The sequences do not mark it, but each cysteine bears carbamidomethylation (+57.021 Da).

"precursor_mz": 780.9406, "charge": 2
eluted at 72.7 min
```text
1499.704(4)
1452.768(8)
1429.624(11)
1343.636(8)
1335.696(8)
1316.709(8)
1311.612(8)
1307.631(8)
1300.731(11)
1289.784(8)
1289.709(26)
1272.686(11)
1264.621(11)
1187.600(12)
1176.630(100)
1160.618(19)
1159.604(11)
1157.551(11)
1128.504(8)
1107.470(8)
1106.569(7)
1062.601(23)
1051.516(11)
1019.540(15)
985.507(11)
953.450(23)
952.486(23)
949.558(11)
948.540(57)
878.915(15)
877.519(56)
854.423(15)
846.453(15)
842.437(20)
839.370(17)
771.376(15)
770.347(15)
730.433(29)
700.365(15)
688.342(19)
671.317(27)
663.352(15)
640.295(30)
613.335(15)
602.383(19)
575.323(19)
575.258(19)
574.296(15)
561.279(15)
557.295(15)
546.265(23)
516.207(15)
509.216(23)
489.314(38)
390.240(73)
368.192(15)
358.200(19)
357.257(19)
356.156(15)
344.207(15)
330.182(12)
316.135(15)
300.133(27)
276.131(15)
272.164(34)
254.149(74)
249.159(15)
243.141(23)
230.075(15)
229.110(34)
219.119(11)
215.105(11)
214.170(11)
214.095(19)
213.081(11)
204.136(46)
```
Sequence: ASLINNAFQLVSVGK
Probability: 0.99
Precursor mass error: -0.3 ppm; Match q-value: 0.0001; Measured neutral mass: 1559.867 Da
Explained peaks:
  1176.63 y11
  254.15 b3-H2O
  390.24 y4
  948.54 y9
  877.52 y8
  204.14 y2
  489.31 y5
  272.16 b3
  730.43 y7
  300.13 internal NNA
  1289.71 y12
  1062.60 y10
  602.38 y6
  613.34 b6
  1159.60 y11-NH3
  1272.69 y12-NH3

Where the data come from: In terms of species, the sample is from Oncorhynchus mykiss. The peptides come from proteins digested with trypsin. Recorded on TripleTOF 5600.